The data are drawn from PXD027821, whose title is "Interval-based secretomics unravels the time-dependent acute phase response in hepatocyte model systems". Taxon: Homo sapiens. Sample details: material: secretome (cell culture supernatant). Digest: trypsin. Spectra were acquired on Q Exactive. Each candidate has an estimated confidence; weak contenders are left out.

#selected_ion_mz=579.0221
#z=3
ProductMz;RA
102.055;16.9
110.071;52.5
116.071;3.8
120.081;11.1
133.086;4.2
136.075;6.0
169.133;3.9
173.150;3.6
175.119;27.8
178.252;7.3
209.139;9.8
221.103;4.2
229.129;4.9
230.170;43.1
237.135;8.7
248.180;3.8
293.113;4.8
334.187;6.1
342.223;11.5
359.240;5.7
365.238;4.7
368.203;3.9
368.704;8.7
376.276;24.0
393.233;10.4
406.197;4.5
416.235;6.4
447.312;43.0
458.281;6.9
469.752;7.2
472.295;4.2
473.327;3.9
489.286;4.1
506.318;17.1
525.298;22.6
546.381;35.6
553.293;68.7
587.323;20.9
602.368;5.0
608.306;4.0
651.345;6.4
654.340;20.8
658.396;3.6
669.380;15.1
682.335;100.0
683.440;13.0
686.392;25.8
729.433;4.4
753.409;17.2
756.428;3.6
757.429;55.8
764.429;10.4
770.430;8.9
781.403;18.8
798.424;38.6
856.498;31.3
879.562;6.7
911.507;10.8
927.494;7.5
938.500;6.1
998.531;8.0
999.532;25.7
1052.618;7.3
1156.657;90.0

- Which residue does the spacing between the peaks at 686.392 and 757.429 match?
  Gap: 71.037 | Match: alanine (A) | Residue mass: 71.037

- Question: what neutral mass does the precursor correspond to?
  By the relation M = (m/z − 1.00728) × 3, M is 1734.044 Da.

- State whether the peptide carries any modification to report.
  Yes, it has a TMT 6/10/11-plex tag on the N-terminus and a TMT 6/10/11-plex tag on K12.

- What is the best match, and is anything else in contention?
  (tmt)-IDEVAVPVHVAK(tmt)
Confidence in the match: high, 99%

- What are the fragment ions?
  y1 = 376.276, y2 = 447.312, y3 = 546.381, y4 = 683.440, y4++ = 342.223, y6 = 879.562, b2 = 458.281, b3 = 587.323, b4 = 686.392, b5 = 757.429, b6 = 856.498, b8 = 1052.618, a4 = 658.396, a5 = 729.433, internal PVH = 334.187, immonium E = 102.055, immonium H = 110.071, intact tag = 230.170

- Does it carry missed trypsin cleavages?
  No site was missed.

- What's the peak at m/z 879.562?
  The annotation at m/z 879.562 is y6, which stands for the last 6 residues (PVHVAK), charge 1+.

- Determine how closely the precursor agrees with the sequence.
  The m/z calculates to 579.0221, so the error is 0.0 ppm.

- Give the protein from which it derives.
  DNA-directed RNA polymerase III subunit RPC1 (POLR3A, O14802), residues 377 to 388.